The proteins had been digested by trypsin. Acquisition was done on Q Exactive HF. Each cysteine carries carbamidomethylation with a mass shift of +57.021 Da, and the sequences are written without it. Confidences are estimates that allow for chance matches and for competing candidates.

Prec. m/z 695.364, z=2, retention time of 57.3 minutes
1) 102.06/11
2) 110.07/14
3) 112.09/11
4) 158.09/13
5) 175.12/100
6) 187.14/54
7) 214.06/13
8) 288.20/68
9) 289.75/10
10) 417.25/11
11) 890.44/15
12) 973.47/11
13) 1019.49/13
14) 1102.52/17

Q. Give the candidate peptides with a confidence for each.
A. TLRECLAEELR
Match confidence: 0.99

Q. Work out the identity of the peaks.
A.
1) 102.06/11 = imm E
2) 110.07/14 = unassigned
3) 112.09/11 = imm R-NH3
4) 158.09/13 = y1-NH3
5) 175.12/100 = y1
6) 187.14/54 = a2
7) 214.06/13 = unassigned
8) 288.20/68 = y2
9) 289.75/10 = unassigned
10) 417.25/11 = y3
11) 890.44/15 = y7
12) 973.47/11 = b8
13) 1019.49/13 = y8
14) 1102.52/17 = b9

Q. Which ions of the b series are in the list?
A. b8 and b9.